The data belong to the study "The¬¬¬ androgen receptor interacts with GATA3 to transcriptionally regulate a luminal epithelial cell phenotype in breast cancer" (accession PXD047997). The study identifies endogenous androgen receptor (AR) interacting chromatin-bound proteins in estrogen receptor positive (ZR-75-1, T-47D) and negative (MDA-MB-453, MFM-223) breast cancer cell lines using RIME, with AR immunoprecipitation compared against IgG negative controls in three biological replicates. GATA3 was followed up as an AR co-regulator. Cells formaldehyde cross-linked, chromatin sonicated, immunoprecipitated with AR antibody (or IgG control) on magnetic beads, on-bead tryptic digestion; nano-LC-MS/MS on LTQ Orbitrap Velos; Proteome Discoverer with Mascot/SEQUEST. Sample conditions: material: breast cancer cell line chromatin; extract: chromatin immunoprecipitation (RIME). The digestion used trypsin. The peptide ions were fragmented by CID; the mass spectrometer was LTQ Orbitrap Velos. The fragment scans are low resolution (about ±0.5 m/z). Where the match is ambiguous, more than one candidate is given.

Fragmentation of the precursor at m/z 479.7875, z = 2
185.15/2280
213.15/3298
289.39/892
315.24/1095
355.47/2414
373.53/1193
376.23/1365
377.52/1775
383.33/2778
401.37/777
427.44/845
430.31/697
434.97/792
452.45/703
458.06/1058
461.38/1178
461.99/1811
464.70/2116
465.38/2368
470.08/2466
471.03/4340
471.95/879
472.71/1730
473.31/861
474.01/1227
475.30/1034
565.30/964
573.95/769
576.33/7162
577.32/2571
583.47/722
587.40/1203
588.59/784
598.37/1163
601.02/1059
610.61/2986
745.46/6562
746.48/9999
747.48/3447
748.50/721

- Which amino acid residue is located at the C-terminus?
  It is arginine (R).

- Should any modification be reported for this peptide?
  None to report.

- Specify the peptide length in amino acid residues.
  Its length is 10 residues.

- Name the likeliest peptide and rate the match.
  VLGITVSGGR - firm

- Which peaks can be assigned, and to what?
    376.23 y_4
  475.30 y_5
  576.33 y_6
  746.48 y_8
  430.31 y_9^2+
  213.15 b_2
  383.33 b_4
  583.47 b_6
  185.15 a_2
  471.03 precursor-H2O^2+
  577.32 y_6 isotope
  747.48 y_8 isotope